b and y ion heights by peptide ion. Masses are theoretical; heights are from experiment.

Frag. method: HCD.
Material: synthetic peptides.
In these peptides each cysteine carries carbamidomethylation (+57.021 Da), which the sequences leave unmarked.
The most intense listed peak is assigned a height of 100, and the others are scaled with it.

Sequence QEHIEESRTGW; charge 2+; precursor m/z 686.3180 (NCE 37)
[205.097, 16%](y1) [258.108, 9%](b2) [395.167, 29%](b3) [557.767, 25%](y9(2+)) [606.299, 39%](y5)
[735.342, 25%](y6) [864.385, 100%](y7) [977.469, 78%](y8) [1114.528, 28%](y9)

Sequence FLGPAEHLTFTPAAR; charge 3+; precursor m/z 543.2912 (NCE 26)
[207.627, 2%](y4(2+)) [261.160, 11%](b2) [318.181, 2%](b3) [414.246, 6%](y4) [507.280, 4%](y9(2+))
[515.294, 3%](y5) [571.801, 2%](y10(2+)) [607.320, 2%](y11(2+)) [655.846, 9%](y12(2+)) [656.340, 9%](b12(2+))
[662.362, 5%](y6) [684.357, 100%](y13(2+)) [740.899, 11%](y14(2+)) [763.410, 8%](y7) [876.494, 5%](y8)
[1013.553, 3%](y9)

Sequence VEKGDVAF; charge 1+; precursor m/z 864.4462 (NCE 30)
[229.118, 18%](b2) [237.123, 4%](y2) [357.213, 11%](b3) [414.235, 18%](b4) [529.262, 100%](b5)
[628.330, 88%](b6) [636.335, 75%](y6) [699.367, 57%](b7) [765.378, 13%](y7)

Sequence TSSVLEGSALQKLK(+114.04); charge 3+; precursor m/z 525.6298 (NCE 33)
[189.087, 67%](b2) [261.156, 70%](y1) [276.119, 11%](b3) [372.242, 11%](y5(2+)) [374.240, 49%](y2)
[375.187, 18%](b4) [488.271, 11%](b5) [502.335, 100%](y3) [544.309, 14%](y9(2+)) [600.851, 9%](y10(2+))
[630.393, 100%](y4) [743.477, 84%](y5) [814.515, 33%](y6) [901.547, 28%](y7) [958.568, 67%](y8)
[1087.611, 33%](y9) [1200.695, 8%](y10)

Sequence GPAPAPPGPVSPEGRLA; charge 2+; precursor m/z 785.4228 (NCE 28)
[155.081, 3%](b2) [226.119, 5%](b3) [323.171, 3%](b4) [394.208, 11%](b5) [416.262, 2%](y4)
[491.261, 2%](b6) [540.296, 2%](y11(2+)) [588.822, 100%](y12(2+)) [624.341, 2%](y13(2+)) [642.357, 2%](y6)
[645.336, 1%](b8) [672.867, 24%](y14(2+)) [708.386, 4%](y15(2+)) [729.389, 2%](y7) [740.899, 2%](b16(2+))
[841.457, 1%](b10) [925.510, 2%](y9) [982.532, 2%](y10) [1079.584, 7%](y11) [1176.637, 18%](y12)
[1247.674, 2%](y13) [1344.727, 3%](y14) [1415.764, 1%](y15)

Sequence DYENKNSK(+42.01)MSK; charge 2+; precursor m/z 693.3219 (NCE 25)
[147.113, 10%](y1) [234.145, 26%](y2) [279.098, 22%](b2) [365.185, 15%](y3) [408.140, 13%](b3)
[432.734, 2%](y7(2+)) [489.755, 35%](y8(2+)) [511.233, 2%](b8(2+)) [522.183, 6%](b4) [535.291, 5%](y4)
[554.277, 39%](y9(2+)) [620.269, 2%](b10(2+)) [622.323, 13%](y5) [635.808, 100%](y10(2+)) [650.278, 5%](b5)
[736.366, 39%](y6) [764.321, 5%](b6) [851.353, 3%](b7) [864.461, 14%](y7) [978.504, 21%](y8)
[1021.458, 7%](b8) [1107.546, 9%](y9) [1152.499, 8%](b9) [1239.531, 4%](b10)

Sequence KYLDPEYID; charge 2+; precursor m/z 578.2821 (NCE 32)
[134.045, 16%](y1) [247.129, 25%](y2) [292.166, 4%](b2) [373.690, 2%](b6(2+)) [405.250, 9%](b3)
[455.221, 6%](b7(2+)) [520.277, 41%](b4) [617.329, 5%](b5) [636.288, 4%](y5) [746.372, 97%](b6)
[909.435, 100%](b7) [1022.519, 4%](b8)

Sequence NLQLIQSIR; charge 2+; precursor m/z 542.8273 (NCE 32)
[175.119, 11%](y1) [228.134, 24%](b2) [288.203, 5%](y2) [308.692, 3%](y5(2+)) [356.193, 34%](b3)
[375.235, 19%](y3) [469.277, 9%](b4) [503.294, 39%](y4) [616.378, 61%](y5) [729.462, 88%](y6)
[857.520, 100%](y7)